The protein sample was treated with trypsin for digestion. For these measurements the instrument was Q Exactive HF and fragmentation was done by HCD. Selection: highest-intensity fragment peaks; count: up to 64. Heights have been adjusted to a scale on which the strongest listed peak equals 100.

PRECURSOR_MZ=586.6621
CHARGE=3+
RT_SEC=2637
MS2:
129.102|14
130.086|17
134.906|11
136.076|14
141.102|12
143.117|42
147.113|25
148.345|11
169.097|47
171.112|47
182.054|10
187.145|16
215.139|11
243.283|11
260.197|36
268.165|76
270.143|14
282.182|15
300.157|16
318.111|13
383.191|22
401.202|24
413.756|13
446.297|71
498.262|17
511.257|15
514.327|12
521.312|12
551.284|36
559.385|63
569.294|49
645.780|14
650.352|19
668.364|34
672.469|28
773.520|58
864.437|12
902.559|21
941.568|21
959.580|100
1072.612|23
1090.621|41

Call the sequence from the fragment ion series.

Precursor: m/z 586.6621; charge: 3+; neutral mass: 1756.964 Da.

y ladder (C-terminus first), start = water + proton (19.018):
y1 147.113: +128.095 = K
y2 260.197: +113.084 = L/I
y4 446.297: +186.100 = a gap that could be S + V
y5 559.385: +113.088 = L/I
y6 672.469: +113.084 = L/I
y7 773.520: +101.051 = T
y8 902.559: +129.039 = E
y9 959.580: +57.021 = G
y10 1090.621: +131.041 = M
How far from the last y ion to MH+? 667.35 = a stretch that the mass alone does not identify

For the b series, read from the N-terminus and start from a proton (1.007):
b2 171.112: +170.105 = a gap that could be A + V, or G + L/I
b3 300.157: +129.045 = E
b4 401.202: +101.045 = T
b5 498.262: +97.060 = P
b6 569.294: +71.032 = A
b7 668.364: +99.070 = V

These singly charged ions give only part of the sequence: {170.105}ETPAVMGETLL{186.100}LK. L is written for L/I.

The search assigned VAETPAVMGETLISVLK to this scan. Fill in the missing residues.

VA accounts for the 170.105 gap (calc. 170.106).
SV accounts for the 186.100 gap (calc. 186.100).
Peptide mass: 1756.964 Da (calculated).

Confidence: secure, 99%
Annotation:
129.10	y1-H2O
130.09	y1-NH3
141.10	internal PA-CO
143.12	a2
147.11	y1
169.10	internal PA
171.11	b2
215.14	y4-NH3²⁺
260.20	y2
268.17	internal PAV
270.14	internal TPA
300.16	b3
318.11	internal MGE
383.19	b4-H2O
401.20	b4
446.30	y4
498.26	b5
551.28	b6-H2O
559.39	y5
569.29	b6
650.35	b7-H2O
668.36	b7
672.47	y6
773.52	y7
902.56	y8
941.57	y9-H2O
959.58	y9
1072.61	y10-H2O
1090.62	y10